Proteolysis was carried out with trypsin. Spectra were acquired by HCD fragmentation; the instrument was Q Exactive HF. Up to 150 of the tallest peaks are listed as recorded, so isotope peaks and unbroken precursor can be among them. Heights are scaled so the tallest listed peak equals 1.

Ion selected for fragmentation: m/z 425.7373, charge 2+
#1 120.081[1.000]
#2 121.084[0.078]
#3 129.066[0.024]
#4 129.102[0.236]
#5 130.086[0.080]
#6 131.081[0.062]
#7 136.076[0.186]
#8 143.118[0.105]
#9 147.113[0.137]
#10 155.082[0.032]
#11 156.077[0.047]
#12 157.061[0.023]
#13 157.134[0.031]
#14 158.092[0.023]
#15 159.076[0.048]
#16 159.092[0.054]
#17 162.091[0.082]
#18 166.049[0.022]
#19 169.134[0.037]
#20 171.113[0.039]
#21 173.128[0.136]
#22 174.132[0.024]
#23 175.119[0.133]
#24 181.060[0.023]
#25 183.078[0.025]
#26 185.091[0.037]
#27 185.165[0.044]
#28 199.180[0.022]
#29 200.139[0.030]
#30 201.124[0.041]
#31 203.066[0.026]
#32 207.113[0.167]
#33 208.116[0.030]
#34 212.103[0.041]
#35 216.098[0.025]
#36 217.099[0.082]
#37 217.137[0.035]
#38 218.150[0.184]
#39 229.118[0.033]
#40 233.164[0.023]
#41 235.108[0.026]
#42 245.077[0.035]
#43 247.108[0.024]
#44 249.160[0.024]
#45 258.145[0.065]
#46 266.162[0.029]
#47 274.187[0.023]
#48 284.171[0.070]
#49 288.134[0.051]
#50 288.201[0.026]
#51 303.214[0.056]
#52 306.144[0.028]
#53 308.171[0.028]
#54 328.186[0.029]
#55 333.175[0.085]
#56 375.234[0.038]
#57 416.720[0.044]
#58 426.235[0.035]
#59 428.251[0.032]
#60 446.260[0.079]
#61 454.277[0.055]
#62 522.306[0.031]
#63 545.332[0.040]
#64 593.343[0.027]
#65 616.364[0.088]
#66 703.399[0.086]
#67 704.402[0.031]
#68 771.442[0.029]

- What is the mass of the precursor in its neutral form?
  Using (m/z − 1.00728) × 2, the mass is 849.460 Da.

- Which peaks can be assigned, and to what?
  {"120.08": "F immonium", "121.08": "F immonium iso1", "129.10": "y1-18", "130.09": "y1-17", "131.08": "internal SA-28", "143.12": "internal AV-28", "147.11": "y1", "159.08": "internal SA", "171.11": "internal AV", "200.14": "y2-18", "201.12": "y2-17", "207.11": "a2", "208.12": "a2 iso1", "217.10": "b2-18", "218.15": "y2", "229.12": "internal ID", "235.11": "b2", "258.15": "internal SAV", "288.13": "b3-18", "306.14": "b3", "328.19": "internal VID", "333.18": "y3", "428.25": "y4-18", "446.26": "y4", "545.33": "y5", "616.36": "y6", "703.40": "y7", "704.40": "y7 iso1"}

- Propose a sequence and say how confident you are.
  FSAVIDAK
Certainty: almost certain, 99%